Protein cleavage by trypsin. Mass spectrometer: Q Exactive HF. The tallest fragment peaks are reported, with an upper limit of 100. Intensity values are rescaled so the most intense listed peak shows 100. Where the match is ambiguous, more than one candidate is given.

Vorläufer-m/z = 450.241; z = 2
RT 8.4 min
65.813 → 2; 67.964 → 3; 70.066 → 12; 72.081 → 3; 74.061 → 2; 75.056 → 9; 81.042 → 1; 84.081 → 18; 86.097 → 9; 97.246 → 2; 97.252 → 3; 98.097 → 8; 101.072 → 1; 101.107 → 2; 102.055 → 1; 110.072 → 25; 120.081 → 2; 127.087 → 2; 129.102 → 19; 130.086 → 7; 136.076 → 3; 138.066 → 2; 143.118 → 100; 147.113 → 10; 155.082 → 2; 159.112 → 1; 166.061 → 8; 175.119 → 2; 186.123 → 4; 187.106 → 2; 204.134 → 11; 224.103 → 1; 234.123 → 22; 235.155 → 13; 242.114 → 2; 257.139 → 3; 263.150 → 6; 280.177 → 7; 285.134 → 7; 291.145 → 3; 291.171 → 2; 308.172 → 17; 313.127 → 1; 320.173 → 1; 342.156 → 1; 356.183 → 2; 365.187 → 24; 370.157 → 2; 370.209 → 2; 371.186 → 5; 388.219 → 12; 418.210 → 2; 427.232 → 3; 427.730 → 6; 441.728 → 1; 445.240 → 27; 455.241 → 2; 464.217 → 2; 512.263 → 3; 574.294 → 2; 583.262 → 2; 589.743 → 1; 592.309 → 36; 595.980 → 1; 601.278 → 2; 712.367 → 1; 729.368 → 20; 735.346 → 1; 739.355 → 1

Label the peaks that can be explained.
ion	m/z
y1	147.113
y2	204.134
y4	388.219
y5	445.240
y6	592.309
y7	729.368
y7++	365.187
b2	308.172
b3	455.241
b4	512.263
y1-H2O	129.102
y1-NH3	130.086
y2-H2O	186.123
y2-NH3	187.106
y4-H2O	370.209
y5-H2O	427.232
y6-H2O	574.294
y7-H2O++	356.183
a1	143.118
a2	280.177
precursor-NH3++	441.728
int GP-CO	127.087
int GP	155.082
int GPS-H2O	224.103
int GPS	242.114
int HF-CO	257.139
int HF	285.134
int HFG	342.156
immonium P	70.066
immonium K-NH3	84.081
immonium L/I	86.097
immonium K	101.107
immonium H	110.072
immonium F	120.081

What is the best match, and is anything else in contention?
(cam)-IHFGPSGK, probability 0.90